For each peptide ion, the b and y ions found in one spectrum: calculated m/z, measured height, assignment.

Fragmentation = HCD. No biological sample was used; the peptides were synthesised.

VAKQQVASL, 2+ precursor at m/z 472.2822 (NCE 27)
[
132.102 <30> y1
171.113 <23> b2
219.134 <100> y2
278.166 <3> b5^2
290.171 <14> y3
299.208 <3> b3
327.700 <13> b6^2
363.219 <12> b7^2
389.239 <3> y4
406.735 <14> b8^2
422.748 <1> y8^2
427.266 <5> b4
517.298 <2> y5
555.325 <37> b5
645.357 <2> y6
654.393 <36> b6
725.430 <51> b7
773.452 <42> y7
812.462 <17> b8
844.489 <27> y8
]

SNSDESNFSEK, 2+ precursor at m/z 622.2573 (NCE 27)
[
147.113 <8> y1
202.082 <75> b2
276.155 <6> y2
289.114 <13> b3
363.187 <24> y3
404.141 <7> b4
510.256 <11> y4
521.720 <5> y9^2
533.184 <4> b5
578.741 <4> y10^2
620.216 <1> b6
624.299 <16> y5
711.331 <53> y6
840.373 <42> y7
881.327 <2> b8
955.400 <44> y8
1042.432 <100> y9
1097.402 <1> b10
1156.475 <1> y10
]

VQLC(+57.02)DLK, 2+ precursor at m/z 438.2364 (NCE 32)
[
147.113 <27> y1
228.134 <49> b2
260.197 <70> y2
268.131 <3> y4^2
324.673 <1> y5^2
341.218 <3> b3
375.224 <29> y3
388.702 <1> y6^2
535.254 <45> y4
616.276 <1> b5
648.339 <100> y5
776.397 <23> y6
]

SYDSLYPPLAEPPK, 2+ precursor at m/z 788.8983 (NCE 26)
[
147.113 <1> y1
244.166 <1> y2
251.103 <6> b2
341.218 <17> y3
366.130 <9> b3
424.747 <2> y8^2
453.162 <6> b4
470.261 <2> y4
506.279 <1> y9^2
541.298 <1> y5
566.246 <9> b5
729.309 <6> b6
751.435 <4> y7
826.362 <1> b7
848.488 <100> y8
1011.551 <43> y9
1107.536 <1> b10
1124.635 <5> y10
1211.667 <5> y11
1236.578 <1> b11
1326.694 <6> y12
]

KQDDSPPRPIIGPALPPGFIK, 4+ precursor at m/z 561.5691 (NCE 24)
[
147.113 <10> y1
260.197 <1> y2
329.700 <63> y6^2
372.188 <1> b3
386.242 <2> y7^2
435.570 <3> b12^3
467.921 <3> b13^3
470.287 <5> y9^2
487.215 <2> b4
491.600 <3> b14^3
561.340 <80> y5
567.799 <6> b10^2
574.247 <2> b5
624.341 <7> b11^2
652.852 <57> b12^2
658.392 <86> y6
660.408 <6> y13^2
736.896 <100> b14^2
771.476 <5> y7
793.438 <39> b15^2
842.513 <3> y8
]

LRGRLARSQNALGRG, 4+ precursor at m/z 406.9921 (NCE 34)
[
232.140 <7> y2
242.161 <14> b4^2
275.184 <13> b7^3
289.162 <100> y3
384.895 <20> b10^3
402.246 <67> y4
408.574 <22> b11^3
446.269 <8> b12^3
452.592 <22> y13^3
455.788 <26> b8^2
465.276 <12> b13^3
473.283 <31> y5
515.281 <9> y10^2
571.823 <13> y11^2
587.326 <17> y6
715.385 <7> y7
]

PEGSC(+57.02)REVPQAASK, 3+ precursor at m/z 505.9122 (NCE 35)
[
147.113 <23> y1
227.103 <20> b2
234.145 <28> y2
284.124 <4> b3
301.169 <7> y6^2
305.182 <12> y3
376.219 <10> y4
408.669 <8> b7^2
458.203 <19> b8^2
506.729 <11> b9^2
570.759 <15> b10^2
573.290 <4> y10^2
601.330 <31> y6
606.277 <16> b11^2
616.806 <6> y11^2
641.796 <4> b12^2
645.317 <92> y12^2
700.399 <5> y7
709.838 <100> y13^2
816.331 <5> b7
915.399 <17> b8
]

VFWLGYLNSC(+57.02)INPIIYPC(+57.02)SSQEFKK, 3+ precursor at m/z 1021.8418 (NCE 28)
[
147.113 <7> y1
247.144 <29> b2
275.208 <3> y2
422.276 <3> y3
433.223 <54> b3
546.307 <13> b4
555.766 <39> y9^2
603.329 <9> b5
637.298 <21> y10^2
693.840 <5> y11^2
766.392 <18> b6
766.409 <18> y6
798.908 <14> y13^2
853.441 <9> y7
855.930 <7> y14^2
879.476 <6> b7
912.472 <8> y15^2
993.519 <5> b8
1013.472 <11> y8
1036.003 <8> y17^2
1093.024 <12> y18^2
1110.525 <100> y9
1149.567 <11> y19^2
1231.098 <7> y20^2
1240.582 <5> b10
1259.609 <27> y21^2
1273.588 <76> y10
1386.672 <29> y11
1596.809 <36> y13
1710.852 <8> y14
]

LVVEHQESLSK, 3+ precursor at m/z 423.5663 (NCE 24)
[
147.113 <3> y1
213.160 <13> b2
234.145 <5> y2
289.668 <1> b5^2
312.228 <1> b3
346.185 <1> y6^2
347.229 <1> y3
353.698 <1> b6^2
414.714 <29> y7^2
418.219 <1> b7^2
434.261 <2> y4
479.235 <10> y8^2
528.770 <100> y9^2
561.793 <1> b10^2
563.304 <3> y5
578.304 <37> y10^2
691.362 <6> y6
706.388 <1> b6
828.421 <7> y7
922.463 <1> b8
957.464 <3> y8
1056.532 <1> y9
]

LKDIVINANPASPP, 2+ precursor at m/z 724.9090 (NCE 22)
[
116.071 <8> y1
213.123 <100> y2
300.155 <11> y3
468.245 <6> y5
569.366 <4> b5
682.450 <6> b6
767.368 <3> y8
867.530 <3> b8
880.452 <3> y9
981.573 <4> b9
1149.663 <11> b11
1236.695 <61> b12
]

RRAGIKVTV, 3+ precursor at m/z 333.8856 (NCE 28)
[
118.086 <17> y1
157.108 <2> b2^2
192.627 <1> b3^2
219.134 <22> y2
221.138 <2> b4^2
277.680 <5> b5^2
280.194 <7> y5^2
313.210 <2> b2
341.727 <100> b6^2
344.224 <1> y7^2
384.247 <1> b3
391.261 <26> b7^2
441.268 <1> b4
441.785 <16> b8^2
446.297 <1> y4
554.352 <6> b5
682.447 <7> b6
687.440 <1> y7
]